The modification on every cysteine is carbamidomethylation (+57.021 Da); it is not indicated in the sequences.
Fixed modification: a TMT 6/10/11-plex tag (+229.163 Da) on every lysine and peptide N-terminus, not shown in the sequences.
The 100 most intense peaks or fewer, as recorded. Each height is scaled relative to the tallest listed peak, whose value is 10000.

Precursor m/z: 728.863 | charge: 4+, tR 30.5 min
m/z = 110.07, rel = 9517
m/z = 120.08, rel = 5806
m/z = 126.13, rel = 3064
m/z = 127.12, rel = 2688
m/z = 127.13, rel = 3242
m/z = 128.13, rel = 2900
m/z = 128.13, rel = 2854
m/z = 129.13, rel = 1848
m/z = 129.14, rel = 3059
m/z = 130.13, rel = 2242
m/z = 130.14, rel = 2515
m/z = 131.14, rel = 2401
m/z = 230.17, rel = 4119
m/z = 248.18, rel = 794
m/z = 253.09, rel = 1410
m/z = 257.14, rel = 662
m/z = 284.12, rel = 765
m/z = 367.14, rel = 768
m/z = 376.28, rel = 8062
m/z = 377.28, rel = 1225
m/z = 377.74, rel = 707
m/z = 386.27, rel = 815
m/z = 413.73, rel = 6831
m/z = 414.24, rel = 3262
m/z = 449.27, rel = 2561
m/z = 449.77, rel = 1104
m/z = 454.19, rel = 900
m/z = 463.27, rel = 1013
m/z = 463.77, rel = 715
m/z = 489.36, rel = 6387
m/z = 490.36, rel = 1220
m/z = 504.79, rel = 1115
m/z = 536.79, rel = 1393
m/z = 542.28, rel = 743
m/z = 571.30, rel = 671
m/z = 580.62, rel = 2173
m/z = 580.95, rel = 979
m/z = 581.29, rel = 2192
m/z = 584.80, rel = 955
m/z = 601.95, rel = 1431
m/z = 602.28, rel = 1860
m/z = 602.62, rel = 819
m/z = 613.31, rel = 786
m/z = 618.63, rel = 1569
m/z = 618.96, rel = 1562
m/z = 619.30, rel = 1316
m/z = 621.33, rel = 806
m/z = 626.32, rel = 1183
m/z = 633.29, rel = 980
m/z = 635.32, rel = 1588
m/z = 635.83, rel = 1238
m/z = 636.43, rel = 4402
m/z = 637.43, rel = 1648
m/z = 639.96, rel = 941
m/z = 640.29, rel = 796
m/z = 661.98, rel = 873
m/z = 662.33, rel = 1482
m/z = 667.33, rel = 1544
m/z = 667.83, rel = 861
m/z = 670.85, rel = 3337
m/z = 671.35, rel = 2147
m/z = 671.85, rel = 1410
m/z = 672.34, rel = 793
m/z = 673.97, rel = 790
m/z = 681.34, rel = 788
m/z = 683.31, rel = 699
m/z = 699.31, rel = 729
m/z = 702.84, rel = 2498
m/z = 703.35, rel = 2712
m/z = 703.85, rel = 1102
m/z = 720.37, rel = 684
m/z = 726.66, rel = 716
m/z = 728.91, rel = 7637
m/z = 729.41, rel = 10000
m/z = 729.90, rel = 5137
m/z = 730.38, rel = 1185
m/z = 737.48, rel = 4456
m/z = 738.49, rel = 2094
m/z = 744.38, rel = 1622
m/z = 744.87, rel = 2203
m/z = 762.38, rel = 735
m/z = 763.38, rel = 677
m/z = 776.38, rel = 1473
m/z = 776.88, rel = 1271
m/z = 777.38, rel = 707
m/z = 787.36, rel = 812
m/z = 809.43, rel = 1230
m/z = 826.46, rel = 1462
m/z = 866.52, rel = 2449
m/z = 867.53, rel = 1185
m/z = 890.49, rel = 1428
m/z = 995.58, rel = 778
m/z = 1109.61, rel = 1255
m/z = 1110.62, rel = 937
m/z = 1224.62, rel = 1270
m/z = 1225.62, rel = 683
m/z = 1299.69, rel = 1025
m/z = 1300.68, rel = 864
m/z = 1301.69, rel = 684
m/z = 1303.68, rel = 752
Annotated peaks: 110.07 -> immonium H; 120.08 -> immonium F; 126.13 -> reporter; 127.12 -> reporter; 127.13 -> reporter; 128.13 -> reporter; 128.13 -> reporter; 129.13 -> reporter; 129.14 -> reporter; 130.13 -> reporter; 130.14 -> reporter; 131.14 -> reporter; 230.17 -> tag ion; 253.09 -> HD internal; 367.14 -> HDN internal; 376.28 -> y1; 377.28 -> y1 iso1; 386.27 -> b1; 413.73 -> b5^2+; 414.24 -> b5^2+ iso1; 463.27 -> b6^2+; 463.77 -> b6^2+ iso1; 489.36 -> y2; 490.36 -> y2 iso1; 536.79 -> b7^2+; 601.95 -> b13^3+; 636.43 -> y3; 637.43 -> y3 iso1; 639.96 -> b14^3+; 640.29 -> b14^3+ iso1; 667.33 -> b9^2+; 667.83 -> b9^2+ iso1; 672.34 -> y9-18^2+; 681.34 -> y9^2+; 702.84 -> b10^2+; 703.35 -> b10^2+ iso1; 703.85 -> b10^2+ iso2; 737.48 -> y4; 776.38 -> b11^2+; 776.88 -> b11^2+ iso1; 777.38 -> b11^2+ iso2; 809.43 -> b5-17; 826.46 -> b5; 866.52 -> y5; 867.53 -> y5 iso1; 1109.61 -> y7; 1110.62 -> y7 iso1; 1224.62 -> y8; 1225.62 -> y8 iso1
Candidate: RPEVDVM[Oxidation]CTAFHDNEETFLK
Confidence in the match: very strong, 99%
Formula: C121[13C]8H200N30[15N]2O40S2
Intensity explained: 59%
Cleavages seen: 15 of 19
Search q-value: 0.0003
Species: Homo sapiens
Observed mass: 2911.423 Da
Peptide ends: one end was not made by the enzyme

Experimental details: The sample derives from Homo sapiens. Experimental condition: material: vitreous humor. The proteins had been digested by trypsin. Instrument: Orbitrap Exploris 480, HCD.